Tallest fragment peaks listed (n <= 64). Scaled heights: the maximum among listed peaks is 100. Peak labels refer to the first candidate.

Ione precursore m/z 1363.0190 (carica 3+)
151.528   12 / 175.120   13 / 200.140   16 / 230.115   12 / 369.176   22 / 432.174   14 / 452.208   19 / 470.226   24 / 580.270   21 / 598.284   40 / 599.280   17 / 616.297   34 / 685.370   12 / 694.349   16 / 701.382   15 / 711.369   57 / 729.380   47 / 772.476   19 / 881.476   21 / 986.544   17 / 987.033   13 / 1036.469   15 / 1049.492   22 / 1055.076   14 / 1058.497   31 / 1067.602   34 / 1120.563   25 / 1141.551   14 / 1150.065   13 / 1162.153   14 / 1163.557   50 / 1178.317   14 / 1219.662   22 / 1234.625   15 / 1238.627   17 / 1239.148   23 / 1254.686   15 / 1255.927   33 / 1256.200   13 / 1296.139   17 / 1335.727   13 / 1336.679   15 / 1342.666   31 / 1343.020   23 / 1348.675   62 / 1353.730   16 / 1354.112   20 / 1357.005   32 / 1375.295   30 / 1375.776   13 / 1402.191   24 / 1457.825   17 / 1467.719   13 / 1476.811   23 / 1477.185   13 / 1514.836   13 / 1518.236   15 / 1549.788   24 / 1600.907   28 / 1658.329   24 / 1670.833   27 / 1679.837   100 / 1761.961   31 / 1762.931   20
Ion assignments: [(175.120, "y1+ +R"), (772.476, "y7+"), (1335.727, "y12+"), (1761.961, "y16+"), (881.476, "y16++"), (986.544, "y18++ +PI"), (1055.076, "y19++ +H"), (1162.153, "y21++ +IT"), (1219.662, "y22++ +D"), (1296.139, "y23++ +D[Cation:Ca]"), (1402.191, "y25++ +PD"), (1467.719, "y26++ +M"), (1518.236, "y27++ +T"), (1679.837, "y30++ +PIL"), (616.297, "b6+"), (729.380, "b7+ +I"), (1058.497, "b19++"), (1163.557, "b21++ +PI"), (1670.833, "y30-H2O++"), (369.176, "b4-H2O+"), (470.226, "b5-H2O+"), (598.284, "b6-H2O+"), (599.280, "b6-NH3+"), (711.369, "b7-H2O+"), (1049.492, "b19-H2O++"), (701.382, "a7+"), (1357.005, "precursor-H2O+++"), (230.115, "internal TQ")]
Best hit: EGTVTQIPILTMPDDDITHPIPDLTGYITEGQIVLSR with a calcium ion in place of two protons (+37.947 Da); the site is not settled
Probability: 40%
Not ruled out: other - 60%
Precursor neutral mass: 4086.035 Da

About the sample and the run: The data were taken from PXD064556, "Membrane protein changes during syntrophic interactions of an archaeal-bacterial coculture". The study covers Nitratidesulfovibrio vulgaris str. Hildenborough and Methanococcus maripaludis S2. Protease: trypsin. Tandem mass spectra were obtained on Orbitrap Exploris 480 by means of HCD fragmentation.